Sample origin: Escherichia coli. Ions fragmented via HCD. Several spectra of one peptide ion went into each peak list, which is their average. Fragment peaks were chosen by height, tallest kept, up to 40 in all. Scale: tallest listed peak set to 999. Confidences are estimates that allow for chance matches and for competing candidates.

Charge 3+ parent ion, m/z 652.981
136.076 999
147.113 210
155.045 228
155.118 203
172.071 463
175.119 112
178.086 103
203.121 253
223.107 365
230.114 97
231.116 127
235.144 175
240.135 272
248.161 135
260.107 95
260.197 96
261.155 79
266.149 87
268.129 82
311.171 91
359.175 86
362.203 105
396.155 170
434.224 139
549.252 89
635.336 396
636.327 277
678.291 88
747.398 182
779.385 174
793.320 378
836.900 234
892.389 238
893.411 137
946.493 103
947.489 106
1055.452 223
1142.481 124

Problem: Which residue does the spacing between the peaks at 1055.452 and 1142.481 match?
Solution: They sit 87.029 apart, and that matches serine (S) (residue mass 87.032).

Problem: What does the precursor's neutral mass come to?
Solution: A neutral mass of 1955.921 Da follows from (m/z − 1.00728) × 3.

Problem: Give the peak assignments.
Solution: y_1 = 147.113, y_2 = 248.161, y_4 = 434.224, y_5 = 549.252, y_6 = 678.291, y_7 = 793.320, y_8 = 892.389, y_9 = 1055.452, y_10 = 1142.481, Y immonium = 136.076

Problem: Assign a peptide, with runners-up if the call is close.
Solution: AQRPAKYSYVDEN(deam)GETK, 99%

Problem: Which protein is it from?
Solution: DNA-binding protein H-NS (hns, P0ACF8), residues 91 to 107.

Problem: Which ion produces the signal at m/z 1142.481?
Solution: At m/z 1142.481: y_10, corresponding to the last 10 residues (SYVDENGETK), charge 1+.